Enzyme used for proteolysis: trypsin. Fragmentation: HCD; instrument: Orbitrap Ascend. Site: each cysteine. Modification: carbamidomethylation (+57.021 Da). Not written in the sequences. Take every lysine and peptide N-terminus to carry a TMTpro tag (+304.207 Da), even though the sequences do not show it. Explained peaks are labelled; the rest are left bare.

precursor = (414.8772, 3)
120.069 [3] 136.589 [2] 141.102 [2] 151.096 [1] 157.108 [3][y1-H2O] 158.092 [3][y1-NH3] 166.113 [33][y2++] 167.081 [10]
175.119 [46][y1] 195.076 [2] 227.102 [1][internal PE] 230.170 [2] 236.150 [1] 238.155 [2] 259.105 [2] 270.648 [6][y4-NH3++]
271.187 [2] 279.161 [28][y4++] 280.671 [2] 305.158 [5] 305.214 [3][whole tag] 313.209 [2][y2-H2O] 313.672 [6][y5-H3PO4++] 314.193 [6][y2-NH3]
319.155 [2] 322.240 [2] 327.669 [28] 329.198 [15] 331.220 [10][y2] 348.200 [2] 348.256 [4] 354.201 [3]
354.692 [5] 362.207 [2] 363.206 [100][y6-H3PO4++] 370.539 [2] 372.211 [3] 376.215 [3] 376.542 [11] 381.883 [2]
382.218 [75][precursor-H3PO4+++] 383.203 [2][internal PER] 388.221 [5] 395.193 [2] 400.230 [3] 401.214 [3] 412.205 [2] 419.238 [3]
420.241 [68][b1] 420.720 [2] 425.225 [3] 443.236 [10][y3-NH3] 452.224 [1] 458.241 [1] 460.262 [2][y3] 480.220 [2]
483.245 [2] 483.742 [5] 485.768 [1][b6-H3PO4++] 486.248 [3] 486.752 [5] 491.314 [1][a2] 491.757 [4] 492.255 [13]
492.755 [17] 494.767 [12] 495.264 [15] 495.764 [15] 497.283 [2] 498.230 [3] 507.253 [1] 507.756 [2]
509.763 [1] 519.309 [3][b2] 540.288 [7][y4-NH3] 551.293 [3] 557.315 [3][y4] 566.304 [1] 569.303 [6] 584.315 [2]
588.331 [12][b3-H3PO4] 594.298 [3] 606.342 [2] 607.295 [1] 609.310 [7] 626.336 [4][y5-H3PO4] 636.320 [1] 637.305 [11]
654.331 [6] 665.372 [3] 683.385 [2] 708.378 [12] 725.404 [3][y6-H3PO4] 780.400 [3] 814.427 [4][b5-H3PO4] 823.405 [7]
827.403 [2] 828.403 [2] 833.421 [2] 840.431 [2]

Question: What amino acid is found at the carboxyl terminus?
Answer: The residue is arginine (R).

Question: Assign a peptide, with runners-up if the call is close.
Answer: DVS(ph)PERR
Match confidence: 99%